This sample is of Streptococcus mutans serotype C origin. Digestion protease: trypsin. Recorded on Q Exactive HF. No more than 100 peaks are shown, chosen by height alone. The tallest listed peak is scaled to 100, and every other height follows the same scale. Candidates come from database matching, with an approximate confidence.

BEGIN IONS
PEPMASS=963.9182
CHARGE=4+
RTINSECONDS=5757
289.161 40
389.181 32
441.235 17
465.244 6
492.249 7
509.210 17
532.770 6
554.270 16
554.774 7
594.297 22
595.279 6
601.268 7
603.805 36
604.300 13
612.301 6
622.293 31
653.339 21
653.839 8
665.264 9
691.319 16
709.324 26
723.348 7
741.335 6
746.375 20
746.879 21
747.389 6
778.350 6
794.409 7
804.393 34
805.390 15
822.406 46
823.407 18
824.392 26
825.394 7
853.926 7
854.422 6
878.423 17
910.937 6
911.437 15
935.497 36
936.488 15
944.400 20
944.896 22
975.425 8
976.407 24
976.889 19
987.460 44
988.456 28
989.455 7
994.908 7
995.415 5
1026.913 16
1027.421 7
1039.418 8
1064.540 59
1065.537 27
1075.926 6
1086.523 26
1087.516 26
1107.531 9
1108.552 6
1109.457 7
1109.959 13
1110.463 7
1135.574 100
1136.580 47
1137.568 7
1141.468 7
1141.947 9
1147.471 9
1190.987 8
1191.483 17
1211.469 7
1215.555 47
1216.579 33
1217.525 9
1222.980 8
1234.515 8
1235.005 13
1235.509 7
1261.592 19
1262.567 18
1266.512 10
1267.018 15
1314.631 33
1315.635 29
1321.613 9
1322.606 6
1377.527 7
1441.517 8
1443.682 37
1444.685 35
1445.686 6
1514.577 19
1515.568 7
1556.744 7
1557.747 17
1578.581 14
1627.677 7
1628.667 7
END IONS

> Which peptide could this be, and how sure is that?
AANDHLSILEAWSYNDTPYLHDDGDNM(ox)INM(ox)DNR (high)

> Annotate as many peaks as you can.
1135.574 is b11, 1064.540 is b10, 1136.580 is b11 isotope, 822.406 is b8, 289.161 is y2, 935.497 is b9, 804.393 is b8-H2O, 622.293 is b6, 1065.537 is b10 isotope, 709.324 is b7, 976.407 is y16++, 594.297 is a6, 944.896 is y16-CH4SO++ isotope, 944.400 is y16-CH4SO++, 823.407 is b8 isotope, 1191.483 is y20-CH4SO++ isotope, 509.210 is b5, 691.319 is b7-H2O, 1026.913 is y17++, 805.390 is b8-H2O isotope, 1267.018 is y21++ isotope, 1578.581 is y13, 1109.959 is y19-CH4SO++ isotope, 1266.512 is y21++, 1147.471 is y10-CH4SO, 1321.613 is b23++, 665.264 is y5, 975.425 is y8-CH4SO, 1039.418 is y8, 1190.987 is y20-CH4SO++, 1222.980 is y20++, 1441.517 is y12, 1377.527 is y12-CH4SO, 1027.421 is y17++ isotope, 794.409 is a8, 1628.667 is y14-CH4SO isotope, 1141.468 is y19++, 1110.463 is y19-CH4SO++ 2nd isotope, 1211.469 is y10, 1627.677 is y14-CH4SO, 601.268 is y5-CH4SO, 1109.457 is y19-CH4SO++, 778.350 is y6, 532.770 is b10++, 1075.926 is y18-NH3++

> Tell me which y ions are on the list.
y2, y5, y6, y8, y10, y12, y13, y16, y17, y19, y20 and y21.

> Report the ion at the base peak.
Identity of m/z 1135.574: b11 - the first 11 residues (AANDHLSILEA), charge 1+.

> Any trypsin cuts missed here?
Missed sites: 0.

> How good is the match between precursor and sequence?
By calculation the m/z is 963.9180, which means an error of +0.2 ppm.